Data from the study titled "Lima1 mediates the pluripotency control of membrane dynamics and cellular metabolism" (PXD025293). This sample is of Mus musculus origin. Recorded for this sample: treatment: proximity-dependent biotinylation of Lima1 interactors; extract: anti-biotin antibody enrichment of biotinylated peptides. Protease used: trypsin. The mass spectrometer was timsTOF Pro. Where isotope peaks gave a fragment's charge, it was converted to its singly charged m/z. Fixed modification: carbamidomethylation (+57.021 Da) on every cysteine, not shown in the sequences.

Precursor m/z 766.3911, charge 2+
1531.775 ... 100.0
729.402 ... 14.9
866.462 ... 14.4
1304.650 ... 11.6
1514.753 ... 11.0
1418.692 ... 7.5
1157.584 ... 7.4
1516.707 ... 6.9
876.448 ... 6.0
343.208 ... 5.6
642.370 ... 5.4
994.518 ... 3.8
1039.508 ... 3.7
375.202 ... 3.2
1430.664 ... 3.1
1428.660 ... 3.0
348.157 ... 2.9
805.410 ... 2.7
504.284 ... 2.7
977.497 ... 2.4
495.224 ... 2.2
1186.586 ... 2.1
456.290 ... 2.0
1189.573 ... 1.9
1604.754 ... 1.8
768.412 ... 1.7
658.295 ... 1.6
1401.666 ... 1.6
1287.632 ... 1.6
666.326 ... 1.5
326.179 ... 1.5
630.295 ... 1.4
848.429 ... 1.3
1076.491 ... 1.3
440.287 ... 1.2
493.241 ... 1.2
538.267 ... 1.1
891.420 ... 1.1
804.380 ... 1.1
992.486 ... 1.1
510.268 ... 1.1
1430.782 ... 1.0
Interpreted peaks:
precursor: 1531.775
y6: 729.402
y7: 866.462
y10: 1304.650
y11: 1418.692
y9: 1157.584
y3: 343.208
y5: 642.370
y8: 994.518
b3: 375.202
y8-NH3: 977.497
y4: 456.290
b9: 1189.573
y11-NH3: 1401.666
y10-NH3: 1287.632
b5: 666.326
y3-NH3: 326.179
b8: 1076.491
b4: 538.267
a4: 510.268
Ranked matches:
1) LNFYQHSWLPAR (confidence 99%)
Modified residues: none
Elemental formula: C73H102N20O17
Calculated mass: 1530.7732 Da
Intensity explained: 76%
Bonds covered: 9 of 11
Protein: MYG1 exonuclease (Myg1, Q9JK81)
Residues: 231-242
Species: Mus musculus
Order not fixed by the main ion series: P10-R12